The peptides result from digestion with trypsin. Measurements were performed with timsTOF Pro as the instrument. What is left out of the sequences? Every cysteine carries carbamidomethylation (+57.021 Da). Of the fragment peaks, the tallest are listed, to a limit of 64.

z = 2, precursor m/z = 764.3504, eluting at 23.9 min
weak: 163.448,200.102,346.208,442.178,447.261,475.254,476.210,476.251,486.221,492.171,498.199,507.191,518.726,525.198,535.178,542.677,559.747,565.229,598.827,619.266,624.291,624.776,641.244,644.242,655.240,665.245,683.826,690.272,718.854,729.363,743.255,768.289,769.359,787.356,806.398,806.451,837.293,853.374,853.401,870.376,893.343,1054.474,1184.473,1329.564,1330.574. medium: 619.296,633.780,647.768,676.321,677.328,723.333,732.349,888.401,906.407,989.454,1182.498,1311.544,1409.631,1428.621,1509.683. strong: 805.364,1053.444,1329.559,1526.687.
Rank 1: VVFEM(+15.99)TEGGSEAQK - very high
Mods: oxidation on M5; Bonds covered: 10 of 13; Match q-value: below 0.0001; Neutral mass: 1526.686 Da
Annotation: b3 = 346.208 | b4 = 475.254 | FEM(+15.99)T internal = 525.198 | y6 = 619.296 | y7 = 676.321 | b6 = 723.333 | precursor-64^2+ = 732.349 | y8-18 = 787.356 | y8 = 805.364 | y9-18 = 888.401 | y9 = 906.407 | b10-64 = 989.454 | b10 = 1053.444 | b11 = 1182.498 | y12-18 = 1311.544 | y12 = 1329.564 | y12 iso1 = 1330.574 | y13 = 1428.621